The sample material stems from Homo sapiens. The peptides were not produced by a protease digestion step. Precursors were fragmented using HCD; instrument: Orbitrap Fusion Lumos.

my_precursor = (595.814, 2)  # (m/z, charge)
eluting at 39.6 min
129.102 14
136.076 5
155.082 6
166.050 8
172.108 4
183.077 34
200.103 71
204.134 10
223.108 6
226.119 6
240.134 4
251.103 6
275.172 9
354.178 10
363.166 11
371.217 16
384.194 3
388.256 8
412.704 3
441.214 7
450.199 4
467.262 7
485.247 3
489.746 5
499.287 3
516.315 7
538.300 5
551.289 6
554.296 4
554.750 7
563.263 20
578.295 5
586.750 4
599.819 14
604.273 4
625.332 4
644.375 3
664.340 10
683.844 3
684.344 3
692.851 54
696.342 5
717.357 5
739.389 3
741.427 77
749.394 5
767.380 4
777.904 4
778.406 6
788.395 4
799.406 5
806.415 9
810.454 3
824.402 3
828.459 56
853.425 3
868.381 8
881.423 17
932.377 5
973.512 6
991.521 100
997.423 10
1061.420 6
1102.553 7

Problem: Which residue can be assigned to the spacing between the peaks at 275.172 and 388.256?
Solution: A gap of 113.084 fits leucine or isoleucine (L/I), residue mass 113.084.

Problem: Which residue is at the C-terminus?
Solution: Lysine, written K.

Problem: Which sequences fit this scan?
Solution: AQYSPQQLAGK, very high, 99%

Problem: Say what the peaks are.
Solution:
  991.52 y9
  741.43 y7
  200.10 b2
  828.46 y8
  183.08 b2-17
  371.22 y7^2
  129.10 y1-18
  363.17 b3
  204.13 y2
  354.18 int PQQ
  275.17 y3
  388.26 y4
  516.32 y5
  467.26 int PQQL
  1102.55 y10-17
  551.29 y10-18^2
  973.51 y9-18
  223.11 int YS-28
  251.10 int YS
  226.12 int PQ
  538.30 int PQQLA
  136.08 immonium Y
  172.11 a2
  450.20 b4
  499.29 y5-17
  644.38 y6
  810.45 y8-18

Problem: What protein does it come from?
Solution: Hydroxymethylglutaryl-CoA synthase, cytoplasmic (HMGCS1, Q01581), residues 358 to 368.

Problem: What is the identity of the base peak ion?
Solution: mz=991.521; ion=y9; description=the last 9 residues (YSPQQLAGK), charge 1+

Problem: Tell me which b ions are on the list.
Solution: b2, b3 and b4.

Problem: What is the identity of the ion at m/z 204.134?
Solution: The ion y2 accounts for m/z 204.134: the last 2 residues (GK), charge 1+.